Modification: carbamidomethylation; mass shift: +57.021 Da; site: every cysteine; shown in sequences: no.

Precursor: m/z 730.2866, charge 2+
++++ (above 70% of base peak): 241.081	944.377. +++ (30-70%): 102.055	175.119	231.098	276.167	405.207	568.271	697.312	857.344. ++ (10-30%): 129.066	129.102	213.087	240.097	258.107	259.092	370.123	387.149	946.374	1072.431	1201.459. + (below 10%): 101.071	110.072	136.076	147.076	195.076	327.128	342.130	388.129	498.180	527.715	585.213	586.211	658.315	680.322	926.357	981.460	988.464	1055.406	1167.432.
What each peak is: 101.071 = immonium Q; 102.055 = a1; 136.076 = immonium Y; 175.119 = y1; 231.098 = a2; 240.097 = int. EQ-H2O; 241.081 = b2-H2O; 258.107 = int. EQ; 259.092 = b2; 276.167 = y2; 370.123 = b3-H2O; 387.149 = int. EEQ; 388.129 = b3; 405.207 = y3; 498.180 = b4-H2O; 527.715 = y8-H2O++; 568.271 = y4; 585.213 = b5-H2O; 697.312 = y5; 857.344 = y6; 926.357 = y7-H2O; 944.377 = y7; 1055.406 = y8-NH3; 1072.431 = y8; 1201.459 = y9
Peptide: EEEQSCEYETR (prob. 99%)
Modifications: only the fixed ones
Calculated mass: 1458.5569 Da
Mass error: +1.2 ppm
Intensity explained: 84%
Cleavages seen: 9 of 10
Neutral mass: 1458.559 Da
Residues the ladder does not order: none

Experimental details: The sample was sourced from Homo sapiens. Recorded for this sample: strain: LoVo. Digested with trypsin. Note that fragmentation was by HCD.